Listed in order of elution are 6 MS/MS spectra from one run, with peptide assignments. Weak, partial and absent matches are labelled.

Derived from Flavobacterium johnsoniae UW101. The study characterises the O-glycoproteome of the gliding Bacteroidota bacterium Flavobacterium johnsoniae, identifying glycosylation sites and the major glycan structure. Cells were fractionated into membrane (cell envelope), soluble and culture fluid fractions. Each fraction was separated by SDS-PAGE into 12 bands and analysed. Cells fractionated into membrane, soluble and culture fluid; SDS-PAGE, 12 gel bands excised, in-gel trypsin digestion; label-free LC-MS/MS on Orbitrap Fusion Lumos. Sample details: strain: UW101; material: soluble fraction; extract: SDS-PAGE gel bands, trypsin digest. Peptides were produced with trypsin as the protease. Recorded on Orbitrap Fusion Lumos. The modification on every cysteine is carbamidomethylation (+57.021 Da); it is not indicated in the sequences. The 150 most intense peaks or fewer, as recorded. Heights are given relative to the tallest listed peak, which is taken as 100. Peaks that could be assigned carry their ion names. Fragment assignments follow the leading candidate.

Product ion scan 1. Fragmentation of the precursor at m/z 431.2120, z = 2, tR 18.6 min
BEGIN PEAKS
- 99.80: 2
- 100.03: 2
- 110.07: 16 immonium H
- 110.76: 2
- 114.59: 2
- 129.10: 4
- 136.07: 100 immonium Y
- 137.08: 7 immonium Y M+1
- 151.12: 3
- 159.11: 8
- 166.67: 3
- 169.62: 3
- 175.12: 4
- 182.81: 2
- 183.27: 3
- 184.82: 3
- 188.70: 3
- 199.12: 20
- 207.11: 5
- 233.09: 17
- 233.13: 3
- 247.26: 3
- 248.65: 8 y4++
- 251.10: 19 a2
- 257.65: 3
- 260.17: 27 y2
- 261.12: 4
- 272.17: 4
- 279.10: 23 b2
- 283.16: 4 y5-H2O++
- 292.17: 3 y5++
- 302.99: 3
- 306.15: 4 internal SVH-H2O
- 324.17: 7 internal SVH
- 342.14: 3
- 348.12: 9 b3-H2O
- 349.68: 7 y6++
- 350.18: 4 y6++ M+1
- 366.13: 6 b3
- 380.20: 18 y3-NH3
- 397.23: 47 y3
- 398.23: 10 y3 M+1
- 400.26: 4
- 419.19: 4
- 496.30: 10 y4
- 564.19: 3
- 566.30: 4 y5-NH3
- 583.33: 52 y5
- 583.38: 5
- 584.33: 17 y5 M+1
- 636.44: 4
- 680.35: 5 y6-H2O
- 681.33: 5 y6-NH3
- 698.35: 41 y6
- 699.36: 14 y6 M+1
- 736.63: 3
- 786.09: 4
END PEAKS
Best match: YDSVHGR[+28.0313]
Reliability: 0.45
Not ruled out: none in contention

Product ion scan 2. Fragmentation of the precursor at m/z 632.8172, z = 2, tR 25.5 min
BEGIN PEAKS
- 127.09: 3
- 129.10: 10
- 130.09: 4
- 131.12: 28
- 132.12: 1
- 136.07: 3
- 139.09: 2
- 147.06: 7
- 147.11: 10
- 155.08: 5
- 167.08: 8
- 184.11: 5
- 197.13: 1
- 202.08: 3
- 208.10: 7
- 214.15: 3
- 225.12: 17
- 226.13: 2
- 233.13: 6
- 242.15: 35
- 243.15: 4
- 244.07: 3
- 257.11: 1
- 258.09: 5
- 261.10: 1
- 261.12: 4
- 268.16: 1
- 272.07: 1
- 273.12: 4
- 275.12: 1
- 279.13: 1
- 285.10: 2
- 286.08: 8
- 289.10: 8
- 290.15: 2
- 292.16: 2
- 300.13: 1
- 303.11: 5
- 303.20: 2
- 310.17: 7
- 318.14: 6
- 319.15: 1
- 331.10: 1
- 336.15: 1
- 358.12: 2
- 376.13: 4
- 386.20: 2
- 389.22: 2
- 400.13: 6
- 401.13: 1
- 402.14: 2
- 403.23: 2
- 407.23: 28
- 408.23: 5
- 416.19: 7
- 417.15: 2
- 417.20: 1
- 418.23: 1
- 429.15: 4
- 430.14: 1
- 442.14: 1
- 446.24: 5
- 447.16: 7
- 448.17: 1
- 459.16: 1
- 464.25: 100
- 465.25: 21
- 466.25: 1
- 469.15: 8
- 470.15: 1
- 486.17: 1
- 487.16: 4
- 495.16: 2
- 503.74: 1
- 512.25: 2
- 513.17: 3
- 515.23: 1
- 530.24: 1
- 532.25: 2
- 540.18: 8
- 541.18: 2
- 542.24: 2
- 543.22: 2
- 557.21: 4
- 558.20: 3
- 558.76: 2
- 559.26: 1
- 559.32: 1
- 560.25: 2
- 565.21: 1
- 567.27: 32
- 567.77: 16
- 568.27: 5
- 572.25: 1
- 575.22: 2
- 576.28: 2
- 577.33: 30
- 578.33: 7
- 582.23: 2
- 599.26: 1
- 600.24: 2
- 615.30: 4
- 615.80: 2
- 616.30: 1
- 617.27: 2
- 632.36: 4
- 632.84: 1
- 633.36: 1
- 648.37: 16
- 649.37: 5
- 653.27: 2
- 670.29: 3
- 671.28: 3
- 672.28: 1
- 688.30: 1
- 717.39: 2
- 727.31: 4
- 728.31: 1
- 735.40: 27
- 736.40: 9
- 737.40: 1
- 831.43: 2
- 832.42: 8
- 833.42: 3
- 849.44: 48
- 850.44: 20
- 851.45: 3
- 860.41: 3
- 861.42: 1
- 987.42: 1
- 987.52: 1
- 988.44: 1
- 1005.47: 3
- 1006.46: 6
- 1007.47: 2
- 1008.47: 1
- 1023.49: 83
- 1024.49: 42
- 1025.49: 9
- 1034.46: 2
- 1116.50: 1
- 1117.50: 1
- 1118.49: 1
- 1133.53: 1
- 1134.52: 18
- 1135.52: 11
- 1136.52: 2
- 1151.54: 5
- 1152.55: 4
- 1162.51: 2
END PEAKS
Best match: unassigned

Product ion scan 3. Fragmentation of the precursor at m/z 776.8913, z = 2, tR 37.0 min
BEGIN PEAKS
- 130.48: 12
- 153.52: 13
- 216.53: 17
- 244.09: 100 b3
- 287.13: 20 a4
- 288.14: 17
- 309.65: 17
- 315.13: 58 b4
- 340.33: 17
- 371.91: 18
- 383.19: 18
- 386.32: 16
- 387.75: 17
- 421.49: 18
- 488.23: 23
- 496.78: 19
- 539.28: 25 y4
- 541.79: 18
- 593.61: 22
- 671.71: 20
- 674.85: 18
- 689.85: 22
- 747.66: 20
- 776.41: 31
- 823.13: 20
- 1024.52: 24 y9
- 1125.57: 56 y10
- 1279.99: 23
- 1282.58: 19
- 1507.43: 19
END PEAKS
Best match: GADAITSGLEVTW[+3.9949]TK
Reliability: 0.40
Not ruled out: none in contention

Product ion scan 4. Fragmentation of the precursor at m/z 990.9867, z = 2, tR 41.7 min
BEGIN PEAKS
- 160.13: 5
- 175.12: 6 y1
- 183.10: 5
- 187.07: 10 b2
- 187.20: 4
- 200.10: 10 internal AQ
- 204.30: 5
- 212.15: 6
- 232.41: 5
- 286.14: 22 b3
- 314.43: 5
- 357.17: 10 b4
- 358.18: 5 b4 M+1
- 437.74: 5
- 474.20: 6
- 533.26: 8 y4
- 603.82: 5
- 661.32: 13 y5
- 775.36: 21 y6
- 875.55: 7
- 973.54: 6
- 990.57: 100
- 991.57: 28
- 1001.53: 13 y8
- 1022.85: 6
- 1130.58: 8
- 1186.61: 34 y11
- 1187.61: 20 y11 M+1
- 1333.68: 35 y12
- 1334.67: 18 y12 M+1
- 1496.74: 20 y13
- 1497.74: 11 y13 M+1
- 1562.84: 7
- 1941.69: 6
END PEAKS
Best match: DAVAQYFGGALINQTE[+14.0157]NR
Reliability: 0.85
Not ruled out: none in contention
Modified residues: methylation on E16
Formula: C86H133N25O29
Precursor error: -5.7 ppm
Backbone bonds with an ion: 11 of 17
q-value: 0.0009
Order taken from the database: D1-A2, G8-A10, T15-N17

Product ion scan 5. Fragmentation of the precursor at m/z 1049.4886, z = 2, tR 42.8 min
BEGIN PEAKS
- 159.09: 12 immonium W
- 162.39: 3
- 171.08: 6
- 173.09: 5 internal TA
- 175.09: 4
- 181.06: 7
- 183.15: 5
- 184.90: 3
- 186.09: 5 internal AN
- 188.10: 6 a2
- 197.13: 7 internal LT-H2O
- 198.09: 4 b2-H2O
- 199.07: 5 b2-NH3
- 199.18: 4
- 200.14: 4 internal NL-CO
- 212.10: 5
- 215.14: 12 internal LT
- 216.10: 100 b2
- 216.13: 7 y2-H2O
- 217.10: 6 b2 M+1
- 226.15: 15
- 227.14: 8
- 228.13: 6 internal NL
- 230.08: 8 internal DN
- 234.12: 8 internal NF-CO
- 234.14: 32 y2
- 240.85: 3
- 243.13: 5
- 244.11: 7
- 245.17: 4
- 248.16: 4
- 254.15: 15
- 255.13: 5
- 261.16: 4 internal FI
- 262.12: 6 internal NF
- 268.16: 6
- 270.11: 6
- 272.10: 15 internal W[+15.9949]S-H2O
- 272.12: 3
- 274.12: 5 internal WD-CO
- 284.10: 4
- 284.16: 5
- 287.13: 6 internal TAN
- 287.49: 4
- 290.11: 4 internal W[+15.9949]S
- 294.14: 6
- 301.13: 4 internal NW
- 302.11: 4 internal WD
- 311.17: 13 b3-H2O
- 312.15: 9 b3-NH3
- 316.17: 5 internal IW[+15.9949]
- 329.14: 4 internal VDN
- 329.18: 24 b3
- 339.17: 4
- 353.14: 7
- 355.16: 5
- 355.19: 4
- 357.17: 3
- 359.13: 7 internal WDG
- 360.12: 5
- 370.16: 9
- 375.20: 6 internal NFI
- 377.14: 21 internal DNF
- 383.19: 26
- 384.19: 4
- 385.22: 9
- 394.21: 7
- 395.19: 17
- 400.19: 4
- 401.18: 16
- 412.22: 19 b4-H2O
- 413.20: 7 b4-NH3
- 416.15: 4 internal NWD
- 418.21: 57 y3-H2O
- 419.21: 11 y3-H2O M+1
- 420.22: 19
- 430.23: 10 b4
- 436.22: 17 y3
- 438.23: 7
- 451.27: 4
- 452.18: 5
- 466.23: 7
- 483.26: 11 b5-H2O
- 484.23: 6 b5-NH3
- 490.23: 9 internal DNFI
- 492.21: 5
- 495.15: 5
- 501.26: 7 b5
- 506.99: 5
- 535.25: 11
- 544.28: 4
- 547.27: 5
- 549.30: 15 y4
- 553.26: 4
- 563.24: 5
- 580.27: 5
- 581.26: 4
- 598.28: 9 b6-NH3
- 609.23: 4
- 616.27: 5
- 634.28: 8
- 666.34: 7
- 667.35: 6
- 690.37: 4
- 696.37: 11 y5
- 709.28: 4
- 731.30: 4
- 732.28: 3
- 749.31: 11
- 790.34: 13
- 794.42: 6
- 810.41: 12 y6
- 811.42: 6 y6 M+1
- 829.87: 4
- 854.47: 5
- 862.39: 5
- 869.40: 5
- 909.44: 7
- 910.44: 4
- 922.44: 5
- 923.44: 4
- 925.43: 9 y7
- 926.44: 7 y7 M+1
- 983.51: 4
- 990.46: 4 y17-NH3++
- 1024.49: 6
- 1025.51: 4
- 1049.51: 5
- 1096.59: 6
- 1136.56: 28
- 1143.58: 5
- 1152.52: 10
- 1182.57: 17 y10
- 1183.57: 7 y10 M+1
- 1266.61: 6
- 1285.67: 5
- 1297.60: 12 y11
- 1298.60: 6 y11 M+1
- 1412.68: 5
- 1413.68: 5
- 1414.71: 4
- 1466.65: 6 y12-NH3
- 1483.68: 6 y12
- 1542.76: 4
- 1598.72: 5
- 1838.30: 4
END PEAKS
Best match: TNLTANWDGTVDNFIW[+15.9949]SK
Reliability: 0.75
Not ruled out: none in contention

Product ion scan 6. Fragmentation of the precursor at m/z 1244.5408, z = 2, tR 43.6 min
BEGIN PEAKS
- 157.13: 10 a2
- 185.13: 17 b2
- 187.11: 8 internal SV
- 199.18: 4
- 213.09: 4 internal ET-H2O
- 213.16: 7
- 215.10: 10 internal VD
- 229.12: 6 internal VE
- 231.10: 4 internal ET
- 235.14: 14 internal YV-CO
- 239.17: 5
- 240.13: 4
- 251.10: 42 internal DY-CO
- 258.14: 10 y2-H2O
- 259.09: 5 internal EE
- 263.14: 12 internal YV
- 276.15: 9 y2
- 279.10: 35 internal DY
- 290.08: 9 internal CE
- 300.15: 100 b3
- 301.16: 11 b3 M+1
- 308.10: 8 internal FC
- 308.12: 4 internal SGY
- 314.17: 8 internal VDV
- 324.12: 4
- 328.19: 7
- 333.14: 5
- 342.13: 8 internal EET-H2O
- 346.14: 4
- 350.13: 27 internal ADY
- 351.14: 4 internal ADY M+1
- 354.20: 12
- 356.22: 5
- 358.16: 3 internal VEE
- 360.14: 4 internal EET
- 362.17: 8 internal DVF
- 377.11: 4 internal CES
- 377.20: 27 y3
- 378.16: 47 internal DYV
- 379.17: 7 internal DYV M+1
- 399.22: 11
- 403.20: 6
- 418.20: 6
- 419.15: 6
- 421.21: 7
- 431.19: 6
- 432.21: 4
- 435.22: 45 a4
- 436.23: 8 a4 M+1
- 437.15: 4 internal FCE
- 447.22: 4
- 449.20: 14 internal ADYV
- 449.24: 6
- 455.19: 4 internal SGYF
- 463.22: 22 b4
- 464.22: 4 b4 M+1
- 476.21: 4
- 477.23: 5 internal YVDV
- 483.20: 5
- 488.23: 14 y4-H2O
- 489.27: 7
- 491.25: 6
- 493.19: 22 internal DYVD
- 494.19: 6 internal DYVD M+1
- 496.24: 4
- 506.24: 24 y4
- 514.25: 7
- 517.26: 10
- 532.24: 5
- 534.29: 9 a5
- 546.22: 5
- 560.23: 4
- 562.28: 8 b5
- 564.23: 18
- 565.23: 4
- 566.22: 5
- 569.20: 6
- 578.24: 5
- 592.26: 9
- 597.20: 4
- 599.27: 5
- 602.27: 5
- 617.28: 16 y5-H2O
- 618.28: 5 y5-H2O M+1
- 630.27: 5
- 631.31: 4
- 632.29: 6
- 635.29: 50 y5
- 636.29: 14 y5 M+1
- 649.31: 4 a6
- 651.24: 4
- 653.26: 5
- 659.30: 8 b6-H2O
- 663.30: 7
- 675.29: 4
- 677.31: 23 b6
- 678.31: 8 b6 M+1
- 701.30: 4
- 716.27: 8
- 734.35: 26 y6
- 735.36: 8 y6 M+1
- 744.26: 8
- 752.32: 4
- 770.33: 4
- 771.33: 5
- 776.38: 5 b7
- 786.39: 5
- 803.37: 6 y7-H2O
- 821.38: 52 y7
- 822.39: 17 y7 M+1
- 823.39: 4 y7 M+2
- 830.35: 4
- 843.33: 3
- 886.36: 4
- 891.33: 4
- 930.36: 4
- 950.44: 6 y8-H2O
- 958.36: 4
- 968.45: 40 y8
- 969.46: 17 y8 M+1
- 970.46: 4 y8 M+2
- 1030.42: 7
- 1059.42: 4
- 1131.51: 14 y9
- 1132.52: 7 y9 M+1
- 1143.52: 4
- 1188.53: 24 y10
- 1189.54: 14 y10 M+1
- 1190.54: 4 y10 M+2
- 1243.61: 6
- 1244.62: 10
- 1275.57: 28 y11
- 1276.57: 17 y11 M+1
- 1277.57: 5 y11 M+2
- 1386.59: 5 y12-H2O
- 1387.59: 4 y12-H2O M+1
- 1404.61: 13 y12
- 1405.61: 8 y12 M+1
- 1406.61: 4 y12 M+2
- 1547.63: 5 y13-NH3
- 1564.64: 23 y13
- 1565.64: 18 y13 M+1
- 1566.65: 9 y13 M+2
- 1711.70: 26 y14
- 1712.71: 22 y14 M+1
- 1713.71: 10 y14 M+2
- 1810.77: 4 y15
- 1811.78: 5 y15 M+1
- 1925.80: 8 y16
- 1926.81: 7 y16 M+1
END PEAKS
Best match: LADYVDVFCESGYFSVEETEK as its M+1 isotope
Reliability: 0.99
Not ruled out: none in contention
Modified residues: only the fixed ones
Formula: C111H159N23O40S
Backbone bonds with an ion: 18 of 20
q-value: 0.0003
Order taken from the database: L1-A2, E20-K21